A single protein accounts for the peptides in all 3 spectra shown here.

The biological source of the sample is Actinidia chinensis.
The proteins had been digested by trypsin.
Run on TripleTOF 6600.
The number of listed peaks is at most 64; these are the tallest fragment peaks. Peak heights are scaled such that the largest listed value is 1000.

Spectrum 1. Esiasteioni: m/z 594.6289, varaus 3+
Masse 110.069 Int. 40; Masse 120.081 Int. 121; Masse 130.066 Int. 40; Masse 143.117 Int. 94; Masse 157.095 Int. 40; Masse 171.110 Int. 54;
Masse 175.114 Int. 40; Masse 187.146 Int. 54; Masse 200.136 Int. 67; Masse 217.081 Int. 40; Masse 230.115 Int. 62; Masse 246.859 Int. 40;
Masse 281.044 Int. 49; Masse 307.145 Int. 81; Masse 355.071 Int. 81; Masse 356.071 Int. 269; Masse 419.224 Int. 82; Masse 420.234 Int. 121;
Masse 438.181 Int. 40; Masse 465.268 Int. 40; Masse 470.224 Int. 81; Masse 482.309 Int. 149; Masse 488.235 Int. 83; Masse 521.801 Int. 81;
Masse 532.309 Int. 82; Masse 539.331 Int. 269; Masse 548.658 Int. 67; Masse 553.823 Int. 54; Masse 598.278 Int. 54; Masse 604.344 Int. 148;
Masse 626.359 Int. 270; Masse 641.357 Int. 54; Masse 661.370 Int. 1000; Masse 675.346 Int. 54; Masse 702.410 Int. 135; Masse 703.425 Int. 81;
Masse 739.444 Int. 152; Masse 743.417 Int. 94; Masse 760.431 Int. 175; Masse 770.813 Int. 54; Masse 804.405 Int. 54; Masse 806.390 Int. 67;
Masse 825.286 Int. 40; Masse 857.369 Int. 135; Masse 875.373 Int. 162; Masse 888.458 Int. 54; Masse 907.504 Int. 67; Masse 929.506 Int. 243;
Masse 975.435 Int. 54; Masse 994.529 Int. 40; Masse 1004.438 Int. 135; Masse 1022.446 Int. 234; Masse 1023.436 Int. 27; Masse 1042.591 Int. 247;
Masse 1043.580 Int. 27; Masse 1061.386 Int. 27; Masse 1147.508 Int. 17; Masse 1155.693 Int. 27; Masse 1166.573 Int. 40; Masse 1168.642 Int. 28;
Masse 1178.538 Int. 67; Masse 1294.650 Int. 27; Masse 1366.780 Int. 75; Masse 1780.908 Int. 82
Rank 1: AVDTTGAGDSFVGALLC[+57.0215]K - 99%
Explained peaks:
Masse 110.069 Int. 40 unassigned; Masse 120.081 Int. 121 imm(F); Masse 130.066 Int. 40 unassigned; Masse 143.117 Int. 94 a2; Masse 157.095 Int. 40 VG internal; Masse 171.110 Int. 54 b2;
Masse 175.114 Int. 40 unassigned; Masse 187.146 Int. 54 unassigned; Masse 200.136 Int. 67 unassigned; Masse 217.081 Int. 40 DT internal; Masse 230.115 Int. 62 TGA internal; Masse 246.859 Int. 40 unassigned;
Masse 281.044 Int. 49 unassigned; Masse 307.145 Int. 81 y2; Masse 355.071 Int. 81 unassigned; Masse 356.071 Int. 269 unassigned; Masse 419.224 Int. 82 unassigned; Masse 420.234 Int. 121 y3;
Masse 438.181 Int. 40 unassigned; Masse 465.268 Int. 40 unassigned; Masse 470.224 Int. 81 b5-H2O; Masse 482.309 Int. 149 unassigned; Masse 488.235 Int. 83 b5; Masse 521.801 Int. 81 unassigned;
Masse 532.309 Int. 82 unassigned; Masse 539.331 Int. 269 unassigned; Masse 548.658 Int. 67 unassigned; Masse 553.823 Int. 54 unassigned; Masse 598.278 Int. 54 b7-H2O; Masse 604.344 Int. 148 y5;
Masse 626.359 Int. 270 unassigned; Masse 641.357 Int. 54 unassigned; Masse 661.370 Int. 1000 y6; Masse 675.346 Int. 54 unassigned; Masse 702.410 Int. 135 unassigned; Masse 703.425 Int. 81 unassigned;
Masse 739.444 Int. 152 unassigned; Masse 743.417 Int. 94 y7-NH3; Masse 760.431 Int. 175 y7; Masse 770.813 Int. 54 unassigned; Masse 804.405 Int. 54 unassigned; Masse 806.390 Int. 67 y16^2+;
Masse 825.286 Int. 40 unassigned; Masse 857.369 Int. 135 b10-H2O; Masse 875.373 Int. 162 b10; Masse 888.458 Int. 54 unassigned; Masse 907.504 Int. 67 y8; Masse 929.506 Int. 243 unassigned;
Masse 975.435 Int. 54 unassigned; Masse 994.529 Int. 40 y9; Masse 1004.438 Int. 135 b11-H2O; Masse 1022.446 Int. 234 b11; Masse 1023.436 Int. 27 unassigned; Masse 1042.591 Int. 247 unassigned;
Masse 1043.580 Int. 27 unassigned; Masse 1061.386 Int. 27 unassigned; Masse 1147.508 Int. 17 unassigned; Masse 1155.693 Int. 27 unassigned; Masse 1166.573 Int. 40 y11; Masse 1168.642 Int. 28 unassigned;
Masse 1178.538 Int. 67 b13; Masse 1294.650 Int. 27 y13; Masse 1366.780 Int. 75 unassigned; Masse 1780.908 Int. 82 unassigned

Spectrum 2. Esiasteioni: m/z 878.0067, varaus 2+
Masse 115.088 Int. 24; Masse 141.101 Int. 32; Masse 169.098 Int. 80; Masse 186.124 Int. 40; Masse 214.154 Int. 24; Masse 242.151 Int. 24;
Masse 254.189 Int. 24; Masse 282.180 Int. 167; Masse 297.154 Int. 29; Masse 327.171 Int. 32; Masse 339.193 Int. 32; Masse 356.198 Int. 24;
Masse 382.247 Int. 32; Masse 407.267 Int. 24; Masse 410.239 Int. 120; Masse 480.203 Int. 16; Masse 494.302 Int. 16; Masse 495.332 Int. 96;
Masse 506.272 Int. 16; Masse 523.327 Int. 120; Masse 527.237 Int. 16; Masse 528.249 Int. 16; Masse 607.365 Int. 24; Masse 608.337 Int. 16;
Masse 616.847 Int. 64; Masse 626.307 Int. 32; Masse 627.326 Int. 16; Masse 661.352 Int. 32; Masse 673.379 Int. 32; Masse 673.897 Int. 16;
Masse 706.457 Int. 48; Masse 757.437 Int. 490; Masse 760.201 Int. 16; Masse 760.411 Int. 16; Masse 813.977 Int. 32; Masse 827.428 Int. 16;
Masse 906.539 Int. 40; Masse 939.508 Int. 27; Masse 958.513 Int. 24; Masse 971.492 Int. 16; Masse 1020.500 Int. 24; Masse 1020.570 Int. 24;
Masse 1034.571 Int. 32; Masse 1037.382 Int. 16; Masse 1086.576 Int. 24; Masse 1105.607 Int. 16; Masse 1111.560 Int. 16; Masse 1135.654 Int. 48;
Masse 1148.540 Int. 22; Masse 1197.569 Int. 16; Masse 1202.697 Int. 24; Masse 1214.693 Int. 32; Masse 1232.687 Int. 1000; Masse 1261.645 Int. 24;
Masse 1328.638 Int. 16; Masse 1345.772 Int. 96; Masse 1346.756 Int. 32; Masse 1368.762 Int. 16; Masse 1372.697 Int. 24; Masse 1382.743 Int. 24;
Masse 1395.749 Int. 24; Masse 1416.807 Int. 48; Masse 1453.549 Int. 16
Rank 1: GAIPALPTQAEVLSLFK - 99%
Explained peaks:
Masse 115.088 Int. 24 unassigned; Masse 141.101 Int. 32 PA-CO internal; Masse 169.098 Int. 80 PA internal; Masse 186.124 Int. 40 unassigned; Masse 214.154 Int. 24 a3; Masse 242.151 Int. 24 b3;
Masse 254.189 Int. 24 unassigned; Masse 282.180 Int. 167 AIP internal; Masse 297.154 Int. 29 unassigned; Masse 327.171 Int. 32 unassigned; Masse 339.193 Int. 32 unassigned; Masse 356.198 Int. 24 unassigned;
Masse 382.247 Int. 32 a5; Masse 407.267 Int. 24 y3; Masse 410.239 Int. 120 b5; Masse 480.203 Int. 16 unassigned; Masse 494.302 Int. 16 y4; Masse 495.332 Int. 96 a6;
Masse 506.272 Int. 16 unassigned; Masse 523.327 Int. 120 b6; Masse 527.237 Int. 16 unassigned; Masse 528.249 Int. 16 unassigned; Masse 607.365 Int. 24 unassigned; Masse 608.337 Int. 16 y11-NH3^2+;
Masse 616.847 Int. 64 y11^2+; Masse 626.307 Int. 32 unassigned; Masse 627.326 Int. 16 unassigned; Masse 661.352 Int. 32 unassigned; Masse 673.379 Int. 32 y12^2+; Masse 673.897 Int. 16 unassigned;
Masse 706.457 Int. 48 y6; Masse 757.437 Int. 490 y14^2+; Masse 760.201 Int. 16 unassigned; Masse 760.411 Int. 16 unassigned; Masse 813.977 Int. 32 y15^2+; Masse 827.428 Int. 16 unassigned;
Masse 906.539 Int. 40 y8; Masse 939.508 Int. 27 unassigned; Masse 958.513 Int. 24 unassigned; Masse 971.492 Int. 16 unassigned; Masse 1020.500 Int. 24 unassigned; Masse 1020.570 Int. 24 unassigned;
Masse 1034.571 Int. 32 y9; Masse 1037.382 Int. 16 unassigned; Masse 1086.576 Int. 24 unassigned; Masse 1105.607 Int. 16 unassigned; Masse 1111.560 Int. 16 unassigned; Masse 1135.654 Int. 48 y10;
Masse 1148.540 Int. 22 unassigned; Masse 1197.569 Int. 16 unassigned; Masse 1202.697 Int. 24 unassigned; Masse 1214.693 Int. 32 y11-H2O; Masse 1232.687 Int. 1000 y11; Masse 1261.645 Int. 24 unassigned;
Masse 1328.638 Int. 16 unassigned; Masse 1345.772 Int. 96 y12; Masse 1346.756 Int. 32 unassigned; Masse 1368.762 Int. 16 unassigned; Masse 1372.697 Int. 24 unassigned; Masse 1382.743 Int. 24 unassigned;
Masse 1395.749 Int. 24 unassigned; Masse 1416.807 Int. 48 y13; Masse 1453.549 Int. 16 unassigned

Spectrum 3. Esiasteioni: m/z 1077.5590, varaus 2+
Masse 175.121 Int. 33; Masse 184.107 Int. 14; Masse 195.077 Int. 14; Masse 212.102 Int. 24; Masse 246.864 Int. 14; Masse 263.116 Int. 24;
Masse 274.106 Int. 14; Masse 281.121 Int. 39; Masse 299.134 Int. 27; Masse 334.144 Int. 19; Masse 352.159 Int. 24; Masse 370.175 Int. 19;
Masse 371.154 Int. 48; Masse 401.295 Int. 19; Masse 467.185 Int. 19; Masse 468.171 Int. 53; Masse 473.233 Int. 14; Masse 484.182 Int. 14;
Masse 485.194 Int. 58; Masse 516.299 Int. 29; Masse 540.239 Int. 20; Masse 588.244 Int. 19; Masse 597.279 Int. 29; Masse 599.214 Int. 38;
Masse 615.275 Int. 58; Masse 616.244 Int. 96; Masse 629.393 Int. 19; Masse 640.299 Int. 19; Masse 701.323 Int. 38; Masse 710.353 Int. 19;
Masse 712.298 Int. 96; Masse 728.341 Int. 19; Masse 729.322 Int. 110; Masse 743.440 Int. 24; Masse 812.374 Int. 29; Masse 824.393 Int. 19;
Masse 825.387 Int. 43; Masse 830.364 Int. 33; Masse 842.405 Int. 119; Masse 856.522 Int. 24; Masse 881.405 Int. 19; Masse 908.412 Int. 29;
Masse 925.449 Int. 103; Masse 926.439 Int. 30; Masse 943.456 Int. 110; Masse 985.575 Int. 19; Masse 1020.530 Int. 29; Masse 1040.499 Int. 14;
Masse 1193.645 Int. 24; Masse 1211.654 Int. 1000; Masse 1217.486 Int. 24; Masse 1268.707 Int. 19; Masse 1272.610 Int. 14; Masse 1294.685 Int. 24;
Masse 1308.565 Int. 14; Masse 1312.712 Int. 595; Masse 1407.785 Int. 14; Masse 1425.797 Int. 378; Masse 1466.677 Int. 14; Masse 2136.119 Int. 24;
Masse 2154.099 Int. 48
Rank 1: NPSADMLLTPEELNLDLIR - 99%
Explained peaks:
Masse 175.121 Int. 33 y1; Masse 184.107 Int. 14 a2; Masse 195.077 Int. 14 b2-NH3; Masse 212.102 Int. 24 b2; Masse 246.864 Int. 14 unassigned; Masse 263.116 Int. 24 unassigned;
Masse 274.106 Int. 14 unassigned; Masse 281.121 Int. 39 b3-H2O; Masse 299.134 Int. 27 b3; Masse 334.144 Int. 19 unassigned; Masse 352.159 Int. 24 b4-H2O; Masse 370.175 Int. 19 b4;
Masse 371.154 Int. 48 PSAD internal; Masse 401.295 Int. 19 unassigned; Masse 467.185 Int. 19 b5-H2O; Masse 468.171 Int. 53 b5-NH3; Masse 473.233 Int. 14 unassigned; Masse 484.182 Int. 14 unassigned;
Masse 485.194 Int. 58 b5; Masse 516.299 Int. 29 unassigned; Masse 540.239 Int. 20 unassigned; Masse 588.244 Int. 19 a6; Masse 597.279 Int. 29 unassigned; Masse 599.214 Int. 38 b6-NH3;
Masse 615.275 Int. 58 PSADML internal; Masse 616.244 Int. 96 b6; Masse 629.393 Int. 19 y5; Masse 640.299 Int. 19 unassigned; Masse 701.323 Int. 38 a7; Masse 710.353 Int. 19 unassigned;
Masse 712.298 Int. 96 b7-NH3; Masse 728.341 Int. 19 unassigned; Masse 729.322 Int. 110 b7; Masse 743.440 Int. 24 y6; Masse 812.374 Int. 29 unassigned; Masse 824.393 Int. 19 b8-H2O;
Masse 825.387 Int. 43 b8-NH3; Masse 830.364 Int. 33 unassigned; Masse 842.405 Int. 119 b8; Masse 856.522 Int. 24 y7; Masse 881.405 Int. 19 unassigned; Masse 908.412 Int. 29 unassigned;
Masse 925.449 Int. 103 b9-H2O; Masse 926.439 Int. 30 b9-NH3; Masse 943.456 Int. 110 b9; Masse 985.575 Int. 19 y8; Masse 1020.530 Int. 29 y18^2+; Masse 1040.499 Int. 14 b10;
Masse 1193.645 Int. 24 y10-H2O; Masse 1211.654 Int. 1000 y10; Masse 1217.486 Int. 24 unassigned; Masse 1268.707 Int. 19 unassigned; Masse 1272.610 Int. 14 unassigned; Masse 1294.685 Int. 24 y11-H2O;
Masse 1308.565 Int. 14 unassigned; Masse 1312.712 Int. 595 y11; Masse 1407.785 Int. 14 y12-H2O; Masse 1425.797 Int. 378 y12; Masse 1466.677 Int. 14 unassigned; Masse 2136.119 Int. 24 unassigned;
Masse 2154.099 Int. 48 precursor

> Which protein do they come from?
fructokinase (CEY00_Acc00297, A0A2R6S0S8).

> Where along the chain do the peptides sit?
NPSADMLLTPEELNLDLIR (110-128), AVDTTGAGDSFVGALLCK (253-270), GAIPALPTQAEVLSLFK (303-319).

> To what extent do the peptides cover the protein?
A total of 54 of 321 residues (17%).